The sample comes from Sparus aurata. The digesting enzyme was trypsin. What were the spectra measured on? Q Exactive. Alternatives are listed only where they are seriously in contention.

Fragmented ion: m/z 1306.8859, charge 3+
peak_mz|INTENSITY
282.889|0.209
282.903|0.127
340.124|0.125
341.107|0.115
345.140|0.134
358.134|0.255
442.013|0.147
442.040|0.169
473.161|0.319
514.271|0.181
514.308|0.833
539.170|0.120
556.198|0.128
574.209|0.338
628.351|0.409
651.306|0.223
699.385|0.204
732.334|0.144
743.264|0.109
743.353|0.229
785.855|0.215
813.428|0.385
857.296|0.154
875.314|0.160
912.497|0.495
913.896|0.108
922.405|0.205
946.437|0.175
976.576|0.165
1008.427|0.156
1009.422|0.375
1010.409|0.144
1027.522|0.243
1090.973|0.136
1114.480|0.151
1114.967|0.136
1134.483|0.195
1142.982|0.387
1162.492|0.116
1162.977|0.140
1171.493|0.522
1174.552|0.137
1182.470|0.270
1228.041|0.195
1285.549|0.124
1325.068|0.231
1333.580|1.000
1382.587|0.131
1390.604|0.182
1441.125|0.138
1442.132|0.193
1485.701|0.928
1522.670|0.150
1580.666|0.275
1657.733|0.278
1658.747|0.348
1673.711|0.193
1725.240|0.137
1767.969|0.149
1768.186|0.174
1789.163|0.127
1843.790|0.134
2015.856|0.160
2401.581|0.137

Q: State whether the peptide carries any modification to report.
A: Modified: yes (deamidation on N23).

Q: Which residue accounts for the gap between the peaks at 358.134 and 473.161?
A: Observed difference: 115.027. Matching residue: aspartate (D). Residue mass: 115.027.

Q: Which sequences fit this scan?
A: NDQDTWDYTNPNLGGPDGDADGN[Deamidated]GSNAEDVNANPNKR - 0.98

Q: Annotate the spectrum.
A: b3-H2O (340.124); b3-NH3 (341.107); int. QDT (345.140); b3 (358.134); b4 (473.161); y9²⁺ (514.271); y4 (514.308); b5-H2O (556.198); b5 (574.209); y5 (628.351); y6 (699.385); b6-NH3 (743.264); y14²⁺ (743.353); y7 (813.428); b7-H2O (857.296); b7 (875.314); y8 (912.497); y18-NH3²⁺ (913.896); y18²⁺ (922.405); y20²⁺ (1008.427); y9 (1027.522); y22²⁺ (1114.480); y23²⁺ (1142.982); y24-H2O²⁺ (1162.492); y24-NH3²⁺ (1162.977); y24²⁺ (1171.493); y25²⁺ (1228.041); y27-NH3²⁺ (1325.068); y27²⁺ (1333.580); y28²⁺ (1390.604); y29²⁺ (1441.125); y14 (1485.701); y30²⁺ (1522.670); y16 (1657.733); y16 M+1 (1658.747); y18 (1843.790); y20 (2015.856)

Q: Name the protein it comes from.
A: Heterogeneous nuclear ribonucleoprotein L (HNRNPL, A0A671URG9), residues 214 to 250.

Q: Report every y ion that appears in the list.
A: y4, y5, y6, y7, y8, y9, y14, y16, y18, y20, y22, y23, y24, y25, y27, y28, y29 and y30.

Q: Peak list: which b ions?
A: b3, b4, b5 and b7.

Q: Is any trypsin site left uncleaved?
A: Missed cleavages: 1; C-terminal to K36.